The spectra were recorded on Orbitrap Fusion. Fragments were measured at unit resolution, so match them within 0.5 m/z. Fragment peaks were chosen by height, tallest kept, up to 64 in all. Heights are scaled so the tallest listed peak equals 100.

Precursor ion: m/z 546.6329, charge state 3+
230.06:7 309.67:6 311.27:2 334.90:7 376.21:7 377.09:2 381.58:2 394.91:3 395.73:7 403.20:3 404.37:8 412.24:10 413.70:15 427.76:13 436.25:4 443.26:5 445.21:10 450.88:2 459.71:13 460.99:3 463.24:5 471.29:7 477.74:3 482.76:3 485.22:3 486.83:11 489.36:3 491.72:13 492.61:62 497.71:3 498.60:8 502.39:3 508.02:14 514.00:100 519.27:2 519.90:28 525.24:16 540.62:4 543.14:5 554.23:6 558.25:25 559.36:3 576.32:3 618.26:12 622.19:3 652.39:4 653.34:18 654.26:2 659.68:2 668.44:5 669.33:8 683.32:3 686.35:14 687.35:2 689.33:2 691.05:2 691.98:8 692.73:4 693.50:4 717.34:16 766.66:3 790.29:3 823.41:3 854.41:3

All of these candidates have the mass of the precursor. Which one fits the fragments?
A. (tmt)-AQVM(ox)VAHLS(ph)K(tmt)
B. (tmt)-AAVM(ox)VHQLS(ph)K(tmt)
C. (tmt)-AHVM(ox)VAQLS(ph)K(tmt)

Select B ((tmt)-AAVM(ox)VHQLS(ph)K(tmt)). Matched b and y fragment ions: 5 for A, 10 for B and 7 for C.

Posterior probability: 99%
Peak identities: 376.21 is y1 | 377.09 is y1 13C | 412.24 is y5-H3PO4++ | 427.76 is b6++ | 443.26 is a3 | 445.21 is y2-H3PO4 | 471.29 is b3 | 491.72 is b7++ | 514.00 is precursor-H3PO4+++ | 525.24 is y2-H2O | 543.14 is y2 | 558.25 is y3-H3PO4 | 559.36 is y3-H3PO4 13C | 618.26 is b4 | 669.33 is y9++ | 686.35 is y4-H3PO4 | 687.35 is y4-H3PO4 13C | 717.34 is b5 | 823.41 is y5-H3PO4 | 854.41 is b6